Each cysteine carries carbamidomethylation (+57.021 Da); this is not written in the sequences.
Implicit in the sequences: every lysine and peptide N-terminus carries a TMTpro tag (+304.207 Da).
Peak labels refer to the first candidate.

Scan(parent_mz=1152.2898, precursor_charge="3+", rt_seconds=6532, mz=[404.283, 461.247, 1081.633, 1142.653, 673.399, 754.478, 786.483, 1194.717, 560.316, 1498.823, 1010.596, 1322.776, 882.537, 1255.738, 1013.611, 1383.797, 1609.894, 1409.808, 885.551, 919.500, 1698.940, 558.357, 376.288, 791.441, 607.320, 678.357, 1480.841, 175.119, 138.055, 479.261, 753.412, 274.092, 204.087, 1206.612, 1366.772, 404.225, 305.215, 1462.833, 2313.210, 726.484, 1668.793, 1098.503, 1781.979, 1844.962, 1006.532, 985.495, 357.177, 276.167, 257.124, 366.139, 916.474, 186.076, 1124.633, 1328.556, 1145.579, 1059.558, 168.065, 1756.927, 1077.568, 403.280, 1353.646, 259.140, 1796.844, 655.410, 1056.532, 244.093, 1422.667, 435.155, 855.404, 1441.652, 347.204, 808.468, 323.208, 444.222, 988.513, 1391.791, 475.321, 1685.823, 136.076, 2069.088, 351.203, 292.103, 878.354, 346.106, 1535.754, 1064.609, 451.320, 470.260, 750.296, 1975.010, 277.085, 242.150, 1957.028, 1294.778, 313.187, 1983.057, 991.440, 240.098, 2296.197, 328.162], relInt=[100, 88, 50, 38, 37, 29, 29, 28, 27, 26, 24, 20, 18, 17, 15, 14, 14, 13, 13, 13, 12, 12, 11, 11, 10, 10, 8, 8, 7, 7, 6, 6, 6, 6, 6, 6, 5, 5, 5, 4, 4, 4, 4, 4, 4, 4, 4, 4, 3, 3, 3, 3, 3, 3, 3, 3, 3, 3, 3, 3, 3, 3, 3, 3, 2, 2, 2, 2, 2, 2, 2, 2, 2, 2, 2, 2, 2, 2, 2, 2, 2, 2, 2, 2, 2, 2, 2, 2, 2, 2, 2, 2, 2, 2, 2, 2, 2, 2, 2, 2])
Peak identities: 175.119 y1 +R, 276.167 y2 +T, 347.204 y3 +A, 404.225 y4 +G, 461.247 y5 +G, 560.316 y6 +V, 673.399 y7 +L, 786.483 y8 +I, 885.551 y9 +V, 1013.611 y10 +Q, 1142.653 y11 +E, 1255.738 y12 +I, 1383.797 y13 +Q, 1498.823 y14 +D, 1698.940 y16 +SL, 1975.010 y18 +EM[Oxidation], 404.283 b1 +V, 558.357 b3 +PG, 655.410 b4 +P, 754.478 b5 +V, 882.537 b6 +Q, 1010.596 b7 +Q, 1081.633 b8 +A, 1194.717 b9 +L, 1322.776 b10 +Q, 1409.808 b11 +S, 1480.841 b12 +A, 1609.894 b13 +E, 1756.927 b14 +M[Oxidation], 1957.028 b16 +SL, 2313.210 b19 +DQI, 259.140 y2-NH3, 444.222 y5-NH3, 1124.633 y11-H2O, 1366.772 y13-NH3, 1781.979 y17-CH4SO, 2069.088 y20-CH4SO, 1064.609 b8-NH3, 1391.791 b11-H2O, 1462.833 b12-H2O, 2296.197 b19-NH3, 376.288 a1, 726.484 a5, 1294.778 a10, 242.150 int LQ, 244.093 int DQ, 257.124 int QQ, 277.085 int EM[Oxidation], 313.187 int QAL, 328.162 int QQA, 351.203 int PGPV, 357.177 int LDQ, 435.155 int SAEM[Oxidation], 470.260 int LDQI, 479.261 int PGPVQ, 607.320 int PGPVQQ, 305.215 whole tag
Interpretation: VPGPVQQALQSAEM[Oxidation]SLDQIEQVILVGGATR - very high
Monoisotopic mass: 3453.8462 Da
Explained intensity: 83%
Neutral mass: 3453.848 Da
Stretches of unproven order: P2-G3, S15-L16

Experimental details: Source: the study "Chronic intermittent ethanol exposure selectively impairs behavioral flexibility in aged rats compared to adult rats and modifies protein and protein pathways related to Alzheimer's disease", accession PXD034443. Species of origin: Rattus norvegicus. Conditions of this sample: material: hippocampus; time: young adult (8 weeks old at start); tmt mix: ethanol gavage and water gavage rats; fraction: 9. Protease: trypsin. Analysis was carried out on Q Exactive HF.